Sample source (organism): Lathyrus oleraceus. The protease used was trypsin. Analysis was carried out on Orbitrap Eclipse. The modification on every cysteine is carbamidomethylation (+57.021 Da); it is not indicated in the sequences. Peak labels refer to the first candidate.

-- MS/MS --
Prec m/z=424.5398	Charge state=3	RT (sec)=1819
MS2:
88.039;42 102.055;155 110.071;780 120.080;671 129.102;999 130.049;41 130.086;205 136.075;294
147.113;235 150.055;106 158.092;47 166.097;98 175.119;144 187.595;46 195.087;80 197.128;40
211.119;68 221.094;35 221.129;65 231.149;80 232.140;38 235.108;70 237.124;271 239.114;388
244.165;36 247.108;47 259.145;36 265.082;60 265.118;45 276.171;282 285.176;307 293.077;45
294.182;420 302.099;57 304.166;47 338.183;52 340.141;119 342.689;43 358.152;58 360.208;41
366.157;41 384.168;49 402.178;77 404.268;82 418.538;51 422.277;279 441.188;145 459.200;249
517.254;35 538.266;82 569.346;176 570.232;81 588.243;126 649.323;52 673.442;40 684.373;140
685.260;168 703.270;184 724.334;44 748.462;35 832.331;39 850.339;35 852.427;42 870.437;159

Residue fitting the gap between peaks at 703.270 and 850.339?
The distance between the peaks is 147.069, which fits the residue mass of phenylalanine (F), 147.068.

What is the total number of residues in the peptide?
Residues: 10.

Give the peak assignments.
147.113: y1 +K | 294.182: y2 +F | 422.277: y3 +K | 569.346: y4 +F | 285.176: y4++ | 684.373: y5 +D | 342.689: y5++ | 870.437: y7 +GE | 517.254: y8++ +Y | 239.114: b2 +HT | 402.178: b3 +Y | 459.200: b4 +G | 588.243: b5 +E | 703.270: b6 +D | 850.339: b7 +F | 129.102: y1-H2O | 130.086: y1-NH3 | 276.171: y2-H2O | 404.268: y3-H2O | 852.427: y7-H2O | 384.168: b3-H2O | 441.188: b4-H2O | 570.232: b5-H2O | 685.260: b6-H2O | 832.331: b7-H2O | 211.119: a2 | 418.538: parent-H2O+++ | 221.094: internal YG | 237.124: internal TY-CO | 247.108: internal TY-H2O | 265.118: internal TY | 302.099: internal GED | 538.266: internal DFKF | 88.039: imm(D) | 102.055: imm(E) | 110.071: imm(H) | 120.080: imm(F) | 136.075: imm(Y)

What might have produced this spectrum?
HTYGEDFKFK, near certain

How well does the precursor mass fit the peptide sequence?
Calc. m/z 424.5400, error -0.5 ppm.

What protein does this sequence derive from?
Outer envelope pore protein 37, chloroplastic (OEP37, Q4LDF9, Pisum sativum), residues 262 to 271.

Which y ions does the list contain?
y1, y2, y3, y4, y5, y7 and y8.